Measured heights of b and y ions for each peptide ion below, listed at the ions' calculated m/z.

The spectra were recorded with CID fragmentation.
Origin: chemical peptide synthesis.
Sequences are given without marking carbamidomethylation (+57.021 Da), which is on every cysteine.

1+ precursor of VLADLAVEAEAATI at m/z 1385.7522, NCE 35
583.345 2 b(6)
682.413 3 b(7)
704.346 1 y(7)
811.456 6 b(8)
882.493 14 b(9)
1011.536 23 b(10)
1082.573 50 b(11)
1153.610 100 b(12)
1173.600 1 y(12)
1254.658 67 b(13)

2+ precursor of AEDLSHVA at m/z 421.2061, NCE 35
189.123 2 y(2)
201.087 41 b(2)
207.111 1 y(4)++
263.653 1 y(5)++
316.114 19 b(3)
321.166 1 y(6)++
326.182 5 y(3)
327.148 2 b(6)++
376.682 17 b(7)++
385.688 3 y(7)++
413.214 23 y(4)
429.198 3 b(4)
516.230 3 b(5)
526.298 15 y(5)
641.325 100 y(6)
653.289 5 b(6)
752.357 4 b(7)
770.368 1 y(7)

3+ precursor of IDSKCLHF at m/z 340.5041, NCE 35
152.076 1 y(2)++
166.086 4 y(1)
222.626 1 b(4)++
229.118 4 b(2)
288.634 1 y(4)++
303.145 1 y(2)
316.150 1 b(3)
352.681 1 y(5)++
359.184 1 b(6)++
396.197 23 y(6)++
416.229 1 y(3)
427.713 5 b(7)++
453.711 100 y(7)++
576.260 2 y(4)
604.276 1 b(5)
704.355 1 y(5)
717.360 1 b(6)

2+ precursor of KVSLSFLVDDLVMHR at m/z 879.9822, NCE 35
312.178 9 y(2)
315.203 2 b(3)
388.239 1 b(7)++
428.287 8 b(4)
443.216 38 y(7)++
443.218 38 y(3)
492.750 1 y(8)++
495.287 1 b(9)++
515.319 7 b(5)
542.287 22 y(4)
549.292 4 y(9)++
609.342 3 b(11)++
622.826 4 y(10)++
655.371 84 y(5)
662.387 18 b(6)
666.342 6 y(11)++
722.884 3 y(12)++
724.397 2 b(13)++
766.401 63 y(13)++
770.398 94 y(6)
775.471 30 b(7)
792.926 3 b(14)++
815.935 16 y(14)++
874.540 1 b(8)
885.425 39 y(7)
984.493 100 y(8)
989.567 46 b(9)
1097.577 73 y(9)
1104.594 39 b(10)
1217.678 11 b(11)
1244.646 49 y(10)
1316.746 24 b(12)
1331.678 60 y(11)
1444.762 10 y(12)
1447.786 11 b(13)
1531.794 19 y(13)
1584.845 14 b(14)
1630.862 4 y(14)

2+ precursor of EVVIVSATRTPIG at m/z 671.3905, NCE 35
189.123 1 y(2)
229.118 3 b(2)
286.176 39 y(3)
328.187 8 b(3)
358.208 1 y(7)++
387.224 34 y(4)
401.725 1 y(8)++
441.271 15 b(4)
451.259 1 y(9)++
478.282 2 b(9)++
507.801 1 y(10)++
528.806 7 b(10)++
540.339 21 b(5)
543.325 26 y(5)
557.335 4 y(11)++
577.332 10 b(11)++
627.371 10 b(6)
633.874 40 b(12)++
644.373 36 y(6)
698.408 9 b(7)
715.410 17 y(7)
799.456 13 b(8)
802.442 45 y(8)
901.510 27 y(9)
955.557 58 b(9)
1014.594 9 y(10)
1056.605 100 b(10)
1113.663 3 y(11)
1153.658 1 b(11)
1212.731 1 y(12)